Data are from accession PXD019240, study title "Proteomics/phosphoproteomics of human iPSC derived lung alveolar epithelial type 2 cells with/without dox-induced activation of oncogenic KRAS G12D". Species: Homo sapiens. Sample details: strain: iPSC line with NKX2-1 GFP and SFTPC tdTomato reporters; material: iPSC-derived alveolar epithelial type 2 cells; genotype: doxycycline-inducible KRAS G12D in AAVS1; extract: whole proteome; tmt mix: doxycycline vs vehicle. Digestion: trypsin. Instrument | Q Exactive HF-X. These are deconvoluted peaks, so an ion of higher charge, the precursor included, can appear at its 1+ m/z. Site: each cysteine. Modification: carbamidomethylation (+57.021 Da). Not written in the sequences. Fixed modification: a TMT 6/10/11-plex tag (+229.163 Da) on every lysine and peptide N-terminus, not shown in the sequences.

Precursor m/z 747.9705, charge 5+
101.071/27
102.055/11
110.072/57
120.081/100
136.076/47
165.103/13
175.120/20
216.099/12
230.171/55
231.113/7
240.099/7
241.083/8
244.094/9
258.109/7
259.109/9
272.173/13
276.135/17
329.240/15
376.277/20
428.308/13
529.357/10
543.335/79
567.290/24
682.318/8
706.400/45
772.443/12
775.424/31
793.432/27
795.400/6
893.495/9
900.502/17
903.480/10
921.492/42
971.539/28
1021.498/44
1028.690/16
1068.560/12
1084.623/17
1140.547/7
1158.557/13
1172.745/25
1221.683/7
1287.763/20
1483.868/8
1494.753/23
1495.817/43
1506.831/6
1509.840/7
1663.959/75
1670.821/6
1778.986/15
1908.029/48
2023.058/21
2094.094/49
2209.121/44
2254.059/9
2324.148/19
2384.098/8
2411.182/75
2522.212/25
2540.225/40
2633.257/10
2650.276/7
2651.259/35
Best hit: VVDYSQFQESDDADEDYGRDSGPPTKK
Match confidence: very high
PTMs: only the fixed ones | Precursor mass error: +0.1 ppm | Explained intensity: 71% | Bonds covered: 20 of 26 | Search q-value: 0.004 | Protein match: Nuclear ubiquitous casein and cyclin-dependent kinase substrate 1 (NUCKS1, Q9H1E3) | Residues: 10-36 | Taxon: Homo sapiens | Order not shown by the fragments: Y17-R19, S21-G22, P23-K26
Assignments:
- y_1, 376.277
- y_5, 1028.690
- y_7, 1172.745
- y_8, 1287.763
- y_11, 1663.959
- y_12, 1778.986
- y_13, 1908.029
- y_14, 2023.058
- y_15, 2094.094
- y_16, 2209.121
- y_17, 2324.148
- y_18, 2411.182
- y_19, 2540.225
- b_1, 329.240
- b_2, 428.308
- b_3, 543.335
- b_4, 706.400
- b_5, 793.432
- b_6, 921.492
- b_7, 1068.560
- y_10-NH3, 1483.868
- y_19-H2O, 2522.212
- y_20-H2O, 2650.276
- y_20-NH3, 2651.259
- b_5-H2O, 775.424
- b_6-H2O, 903.480
- a_6, 893.495
- int(SQ), 216.099
- int(QE-H2O), 240.099
- int(QE), 258.109
- int(QF), 276.135
- immonium Q, 101.071
- immonium E, 102.055
- immonium F, 120.081
- immonium Y, 136.076
- tag ion, 230.171